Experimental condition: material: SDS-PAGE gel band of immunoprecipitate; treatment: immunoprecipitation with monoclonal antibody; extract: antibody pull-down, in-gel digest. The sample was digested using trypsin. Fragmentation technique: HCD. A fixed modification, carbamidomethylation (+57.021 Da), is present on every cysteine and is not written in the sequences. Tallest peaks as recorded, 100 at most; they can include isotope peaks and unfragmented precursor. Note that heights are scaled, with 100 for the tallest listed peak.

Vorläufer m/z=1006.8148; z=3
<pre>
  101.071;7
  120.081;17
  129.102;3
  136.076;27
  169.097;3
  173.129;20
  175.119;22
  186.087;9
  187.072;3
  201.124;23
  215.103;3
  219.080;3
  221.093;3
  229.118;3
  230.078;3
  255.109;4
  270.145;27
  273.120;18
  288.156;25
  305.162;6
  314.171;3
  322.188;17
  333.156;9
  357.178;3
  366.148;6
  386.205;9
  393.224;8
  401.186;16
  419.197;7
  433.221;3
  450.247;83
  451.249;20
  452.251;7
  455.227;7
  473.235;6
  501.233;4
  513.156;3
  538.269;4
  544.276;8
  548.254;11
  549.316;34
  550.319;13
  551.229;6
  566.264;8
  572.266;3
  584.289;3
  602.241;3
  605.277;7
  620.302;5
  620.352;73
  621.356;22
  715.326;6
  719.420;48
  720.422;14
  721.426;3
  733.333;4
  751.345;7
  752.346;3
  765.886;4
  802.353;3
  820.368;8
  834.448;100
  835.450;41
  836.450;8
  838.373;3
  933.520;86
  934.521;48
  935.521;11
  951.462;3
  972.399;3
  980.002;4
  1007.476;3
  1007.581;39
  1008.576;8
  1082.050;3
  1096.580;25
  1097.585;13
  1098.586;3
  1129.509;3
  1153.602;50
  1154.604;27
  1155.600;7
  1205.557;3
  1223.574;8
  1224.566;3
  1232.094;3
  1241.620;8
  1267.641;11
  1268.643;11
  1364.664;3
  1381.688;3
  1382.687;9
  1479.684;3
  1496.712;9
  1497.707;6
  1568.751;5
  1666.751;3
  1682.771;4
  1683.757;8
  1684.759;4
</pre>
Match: SLSMFGQSISGQIDADNNGYVDVAVGAFR
Match confidence: 99%
Formula: C130H200N36O45S
Calculated mass: 3017.4189 Da
Error: +1.2 ppm
Bonds covered: 23 of 28
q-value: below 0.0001
Precursor neutral mass: 3017.423 Da
Assignments: y1+ at 175.119, y2+ at 322.188, y3+ at 393.224, y4+ at 450.247, y5+ at 549.316, y6+ at 620.352, y7+ at 719.420, y8+ at 834.448, y9+ at 933.520, y10+ at 1096.580, y11+ at 1153.602, y12+ at 1267.641, y13+ at 1381.688, y14+ at 1496.712, y16+ at 1682.771, b2+ at 201.124, b3+ at 288.156, b4+ at 419.197, b5+ at 566.264, b7+ at 751.345, b8+ at 838.373, b9+ at 951.462, b12+ at 1223.574, y2-NH3+ at 305.162, y4-NH3+ at 433.221, y13-NH3+ at 1364.664, y14-NH3+ at 1479.684, b3-H2O+ at 270.145, b4-H2O+ at 401.186, b5-H2O+ at 548.254, b6-H2O+ at 605.277, b7-H2O+ at 733.333, b8-H2O+ at 820.368, b12-H2O+ at 1205.557, a2+ at 173.129, a5+ at 538.269, GQ internal at 186.087, DA internal at 187.072, VD internal at 215.103, SM internal at 219.080, GY internal at 221.093, ID internal at 229.118, DN internal at 230.078, GQS-H2O internal at 255.109, GQS internal at 273.120, VDV internal at 314.171, FGQ internal at 333.156, QID internal at 357.178, SMF internal at 366.148, GQSI internal at 386.205, imm Q at 101.071, imm F at 120.081, imm Y at 136.076, y4+ isotope at 451.249, y4+ 2nd isotope at 452.251, y5+ isotope at 550.319, y6+ isotope at 621.356, y7+ isotope at 720.422, y7+ 2nd isotope at 721.426, b7+ isotope at 752.346, y8+ isotope at 835.450, y8+ 2nd isotope at 836.450, y9+ isotope at 934.521, y9+ 2nd isotope at 935.521, y10+ isotope at 1097.585, y10+ 2nd isotope at 1098.586, y11+ isotope at 1154.604, y11+ 2nd isotope at 1155.600, y12+ isotope at 1268.643, y14+ isotope at 1497.707